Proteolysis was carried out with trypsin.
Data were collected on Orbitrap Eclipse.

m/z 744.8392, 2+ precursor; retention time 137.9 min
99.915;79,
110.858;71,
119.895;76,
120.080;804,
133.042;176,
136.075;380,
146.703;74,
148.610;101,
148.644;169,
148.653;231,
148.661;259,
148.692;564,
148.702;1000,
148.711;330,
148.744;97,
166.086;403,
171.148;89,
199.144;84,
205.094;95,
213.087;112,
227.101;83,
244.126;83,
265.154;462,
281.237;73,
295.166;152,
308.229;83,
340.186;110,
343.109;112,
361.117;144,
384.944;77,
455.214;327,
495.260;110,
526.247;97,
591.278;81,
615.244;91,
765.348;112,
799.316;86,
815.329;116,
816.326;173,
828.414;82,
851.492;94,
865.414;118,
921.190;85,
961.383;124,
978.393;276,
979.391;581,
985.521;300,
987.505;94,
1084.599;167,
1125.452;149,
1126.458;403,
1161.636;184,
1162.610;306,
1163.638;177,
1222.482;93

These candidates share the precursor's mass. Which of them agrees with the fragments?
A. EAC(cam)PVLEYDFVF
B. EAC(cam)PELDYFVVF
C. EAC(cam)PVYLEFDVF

B fits best.

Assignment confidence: 0.99
Fragment assignments: 166.086 y1, 265.154 y2, 361.117 b3, 815.329 b7, 978.393 b8, 1125.452 b9, 343.109 b3-H2O, 340.186 internal PEL, 455.214 internal PELD, 765.348 internal PELDYF, 120.080 F immonium, 133.042 C(cam) immonium, 136.075 Y immonium